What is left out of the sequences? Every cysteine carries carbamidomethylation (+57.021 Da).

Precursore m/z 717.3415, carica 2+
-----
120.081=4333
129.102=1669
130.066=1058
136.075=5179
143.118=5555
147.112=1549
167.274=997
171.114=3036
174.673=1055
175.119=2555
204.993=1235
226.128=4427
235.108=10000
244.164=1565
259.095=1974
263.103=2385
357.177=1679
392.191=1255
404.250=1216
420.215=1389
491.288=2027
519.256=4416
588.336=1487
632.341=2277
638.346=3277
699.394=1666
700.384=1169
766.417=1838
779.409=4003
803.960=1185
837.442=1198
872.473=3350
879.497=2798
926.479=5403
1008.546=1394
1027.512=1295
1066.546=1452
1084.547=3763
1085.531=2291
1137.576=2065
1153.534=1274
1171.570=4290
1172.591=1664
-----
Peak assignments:
175.119	y1
519.256	y4
632.341	y5
779.409	y6
926.479	y7
1027.512	y8
1084.547	y9
1171.570	y10
263.103	b2
1066.546	y9-H2O
235.108	a2
120.081	immonium F
ID: DFSGTFFINTER
Posterior probability: 99%
PTMs: none
Molecular formula: C65H92N16O21
Calculated monoisotopic mass: 1432.6623 Da
Mass error: +4.3 ppm
Protein match: Thrombospondin-1 (THBS1, P07996)
Position in protein: 1007-1018
Taxon: Homo sapiens
Measured neutral mass: 1432.668 Da
Termini: one end was not made by the enzyme

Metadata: The sample analysed here came from Homo sapiens. Recorded for this sample: material: hemodialysis membrane eluate; clinical group: end stage renal disease; treatment: hemodialysis; extract: chaotropic buffer elution; time: day 5; method: Orbitrap Exploris 480 with FAIMS. Protein digestion was performed with trypsin. The spectra were recorded with HCD fragmentation.